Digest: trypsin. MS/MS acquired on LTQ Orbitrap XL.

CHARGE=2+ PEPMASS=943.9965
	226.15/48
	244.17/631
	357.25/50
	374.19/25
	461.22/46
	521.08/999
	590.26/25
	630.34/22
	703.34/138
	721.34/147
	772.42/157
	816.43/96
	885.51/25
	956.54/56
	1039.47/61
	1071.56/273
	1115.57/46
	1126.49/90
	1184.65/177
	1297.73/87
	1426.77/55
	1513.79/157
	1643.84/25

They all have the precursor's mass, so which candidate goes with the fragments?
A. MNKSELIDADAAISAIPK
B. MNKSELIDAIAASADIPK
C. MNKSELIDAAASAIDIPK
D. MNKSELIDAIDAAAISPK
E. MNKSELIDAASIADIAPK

Choice B, MNKSELIDAIAASADIPK. Compare the matched b and y ions: 15 for A, 18 for B, 15 for C, 16 for D and 14 for E.

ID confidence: high, 99%
Ion assignments:
ion	m/z
y2-H2O	226.15
y2	244.17
y3	357.25
b3	374.19
b4	461.22
b5	590.26
y6	630.34
b6	703.34
y8	772.42
b7	816.43
y9	885.51
y10	956.54
y11	1071.56
b10	1115.57
y12	1184.65
y13	1297.73
y14	1426.77
y15	1513.79
b16	1643.84